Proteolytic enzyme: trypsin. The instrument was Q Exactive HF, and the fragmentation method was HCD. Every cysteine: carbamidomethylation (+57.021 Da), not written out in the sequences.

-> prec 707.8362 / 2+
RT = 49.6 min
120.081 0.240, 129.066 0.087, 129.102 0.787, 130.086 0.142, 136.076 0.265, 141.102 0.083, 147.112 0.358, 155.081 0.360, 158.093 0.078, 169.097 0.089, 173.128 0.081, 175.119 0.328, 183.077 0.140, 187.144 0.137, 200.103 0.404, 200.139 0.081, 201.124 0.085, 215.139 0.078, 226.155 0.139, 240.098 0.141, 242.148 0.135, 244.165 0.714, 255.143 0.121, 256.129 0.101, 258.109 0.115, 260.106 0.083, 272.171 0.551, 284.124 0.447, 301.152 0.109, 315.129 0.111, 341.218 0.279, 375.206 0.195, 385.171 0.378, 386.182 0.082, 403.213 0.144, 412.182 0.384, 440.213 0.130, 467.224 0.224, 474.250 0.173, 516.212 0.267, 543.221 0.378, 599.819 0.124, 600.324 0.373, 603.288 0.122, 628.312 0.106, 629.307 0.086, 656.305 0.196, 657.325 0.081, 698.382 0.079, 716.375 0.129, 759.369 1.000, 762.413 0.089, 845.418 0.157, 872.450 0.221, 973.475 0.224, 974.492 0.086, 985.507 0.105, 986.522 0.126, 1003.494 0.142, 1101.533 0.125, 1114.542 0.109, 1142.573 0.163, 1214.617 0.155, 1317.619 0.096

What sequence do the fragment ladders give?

The precursor sits at m/z 707.8362 with charge 2+, so the neutral mass is 1413.658 Da.

The y ions, taken from the C-terminus, build up from water plus a proton (19.018):
y1 147.112: +128.094 = K
y2 244.165: +97.053 = P
y3 375.206: +131.041 = M
y? 759.369: +384.163 = an open gap
y? 872.450: +113.081 = L/I
y? 1003.494: +131.044 = M
y? 1317.619: +314.125 = a gap, perhaps Q + W
From the final y ion to the full peptide (MH+): 97.05 = P

The b ladder begins at 1.007 (a proton) and is read from the N-terminus:
b2 155.081: +154.074 = a gap, perhaps G + P
b3 284.124: +129.043 = E
b4 412.182: +128.058 = Q
b5 543.221: +131.039 = M
b6 656.305: +113.084 = L/I

Given the precursor mass, the b ion at 155.081 and the y ion at 1317.619 break bonds that are 57.03 apart: G

These steps get as far as PGEQML(384.163 Da)MPK, leaving the gaps open. Read L as L or I.

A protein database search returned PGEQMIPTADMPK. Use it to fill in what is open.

384.163: PTAD, 384.164 by calculation
The whole peptide comes to 1413.663 Da, against 1413.658 measured.

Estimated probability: 0.99
What each peak is: 759.369: y(7), 129.102: y(1)-H2O, 244.165: y(2), 284.124: b(3), 412.182: b(4), 385.171: internal PTAD, 543.221: b(5), 155.081: b(2), 147.112: y(1), 516.212: internal PTADM, 872.450: y(8), 656.305: b(6), 375.206: y(3), 130.086: y(1)-NH3, 1003.494: y(9), 226.155: y(2)-H2O, 315.129: internal GEQ, 628.312: a(6), 256.129: a(3), 1317.619: y(12)